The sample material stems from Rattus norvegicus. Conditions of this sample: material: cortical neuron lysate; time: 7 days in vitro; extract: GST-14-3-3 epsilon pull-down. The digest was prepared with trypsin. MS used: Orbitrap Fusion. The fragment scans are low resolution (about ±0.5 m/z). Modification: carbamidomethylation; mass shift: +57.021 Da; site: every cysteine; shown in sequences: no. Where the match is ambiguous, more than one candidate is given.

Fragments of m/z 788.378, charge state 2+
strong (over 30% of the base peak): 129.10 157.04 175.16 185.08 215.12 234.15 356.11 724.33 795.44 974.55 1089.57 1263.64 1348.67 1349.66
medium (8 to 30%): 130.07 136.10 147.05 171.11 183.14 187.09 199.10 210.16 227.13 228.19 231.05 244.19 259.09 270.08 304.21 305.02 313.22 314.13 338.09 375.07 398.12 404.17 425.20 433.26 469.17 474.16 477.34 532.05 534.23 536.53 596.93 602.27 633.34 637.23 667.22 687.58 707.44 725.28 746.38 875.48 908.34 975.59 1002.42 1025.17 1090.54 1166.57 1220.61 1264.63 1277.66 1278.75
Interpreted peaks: {"y1": 147.05, "y2": 234.15, "y4": 477.34, "y5": 637.23, "y6": 724.33, "y7": 795.44, "y7^2": 398.12, "y8": 908.34, "y10": 1166.57, "y11": 1263.64, "b2": 185.08, "b3": 313.22, "y1-H2O": 129.10, "a2": 157.04, "y6 M+1": 725.28, "y11 M+1": 1264.63}
Call: AIQPEELASCGWSK
Confidence: confident
Molecular formula: C68H106N18O23S
Intensity explained: 37%
Backbone bonds with an ion: 10 of 13
Observed mass: 1574.741 Da
Order not fixed by the main ion series: A1-I2, G11-W12